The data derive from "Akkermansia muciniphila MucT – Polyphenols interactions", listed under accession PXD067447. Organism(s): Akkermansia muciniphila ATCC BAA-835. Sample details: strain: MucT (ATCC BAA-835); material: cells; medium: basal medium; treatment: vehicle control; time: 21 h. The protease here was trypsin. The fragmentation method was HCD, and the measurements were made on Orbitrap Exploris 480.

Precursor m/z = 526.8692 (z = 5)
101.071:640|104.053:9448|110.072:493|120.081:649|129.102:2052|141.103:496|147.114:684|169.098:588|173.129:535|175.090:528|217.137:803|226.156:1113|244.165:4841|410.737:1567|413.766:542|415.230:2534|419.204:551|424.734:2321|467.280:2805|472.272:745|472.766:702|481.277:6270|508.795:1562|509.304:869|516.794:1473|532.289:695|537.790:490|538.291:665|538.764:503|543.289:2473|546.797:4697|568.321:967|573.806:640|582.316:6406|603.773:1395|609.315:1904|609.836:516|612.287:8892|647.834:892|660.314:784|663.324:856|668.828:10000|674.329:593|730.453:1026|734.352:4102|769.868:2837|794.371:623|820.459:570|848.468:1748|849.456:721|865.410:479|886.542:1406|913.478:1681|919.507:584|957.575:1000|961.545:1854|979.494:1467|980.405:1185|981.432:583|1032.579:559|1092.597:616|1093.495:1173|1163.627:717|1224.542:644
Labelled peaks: 147.114 y1+ | 244.165 y2+ | 415.230 y4+ | 543.289 y5+ | 674.329 y6+ | 612.287 y10++ | 668.828 y11++ | 734.352 y12++ | 769.868 y13++ | 848.468 b7+ | 424.734 b7++ | 961.545 b8+ | 481.277 b8++ | 1092.597 b9+ | 546.797 b9++ | 1163.627 b10+ | 582.316 b10++ | 647.834 b11++ | 913.478 b15++ | 609.315 b15+++ | 129.102 y1-H2O+ | 226.156 y2-H2O+ | 603.773 y10-NH3++ | 660.314 y11-NH3++ | 472.272 b8-H2O++ | 472.766 b8-NH3++ | 537.790 b9-H2O++ | 573.806 b10-NH3++ | 419.204 int(FRD) | 532.289 int(IFRD) | 101.071 imm Q | 104.053 imm M | 120.081 imm F
Possible sequences: {"KTFRESVLMAMIFRDMMQGNPK": "almost certain"}
Theoretical neutral mass: 2629.3001 Da | Error: +3.6 ppm | Intensity explained: 76% | Source protein: L-fucose isomerase (fucI, B2UN39) | Organism: Akkermansia muciniphila